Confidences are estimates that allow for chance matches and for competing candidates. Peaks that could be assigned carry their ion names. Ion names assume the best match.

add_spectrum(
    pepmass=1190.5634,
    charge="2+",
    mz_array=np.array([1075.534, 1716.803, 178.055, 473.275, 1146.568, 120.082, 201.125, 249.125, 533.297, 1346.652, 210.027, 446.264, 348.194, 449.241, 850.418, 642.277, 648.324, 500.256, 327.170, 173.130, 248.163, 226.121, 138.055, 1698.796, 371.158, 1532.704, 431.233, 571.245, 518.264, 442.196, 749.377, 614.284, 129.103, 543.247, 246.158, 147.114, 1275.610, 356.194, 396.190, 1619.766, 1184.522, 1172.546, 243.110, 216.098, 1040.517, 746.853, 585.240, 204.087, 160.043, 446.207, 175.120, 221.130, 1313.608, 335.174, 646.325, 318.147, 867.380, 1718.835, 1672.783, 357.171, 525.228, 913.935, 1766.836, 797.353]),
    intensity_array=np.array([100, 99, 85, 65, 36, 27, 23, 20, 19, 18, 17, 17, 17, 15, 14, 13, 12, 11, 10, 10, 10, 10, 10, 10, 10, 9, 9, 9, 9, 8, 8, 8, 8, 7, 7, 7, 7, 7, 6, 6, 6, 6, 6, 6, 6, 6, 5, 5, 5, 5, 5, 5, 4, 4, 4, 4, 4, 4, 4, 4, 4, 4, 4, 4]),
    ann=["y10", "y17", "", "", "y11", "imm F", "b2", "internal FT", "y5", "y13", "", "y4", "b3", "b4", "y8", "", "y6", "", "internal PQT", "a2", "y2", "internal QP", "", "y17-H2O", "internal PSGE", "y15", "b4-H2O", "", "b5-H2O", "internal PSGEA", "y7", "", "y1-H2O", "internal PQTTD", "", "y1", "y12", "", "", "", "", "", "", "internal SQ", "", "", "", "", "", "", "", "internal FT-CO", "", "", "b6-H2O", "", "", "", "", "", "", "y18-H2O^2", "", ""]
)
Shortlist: {"SLFTSQPSGEAEAPQTTDSPTTK": "99%"}
PTMs: none; Theoretical neutral mass: 2379.1078 Da; Intensity explained: 63%; Backbone bonds with an ion: 16 of 22; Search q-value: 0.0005; Residues whose order the peaks leave open: S1-L2, S5-Q6, P7-S8, G9-E10, P14-Q15, P20-T21

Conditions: Source organism: Homo sapiens. Sample conditions: strain: Jurkat clone E6-1; material: cells; medium: RPMI-1640 with 10% FBS. Proteolysis: trypsin. Acquisition instrument: Q Exactive. Charge deconvolution was applied to those fragments whose charge was readable.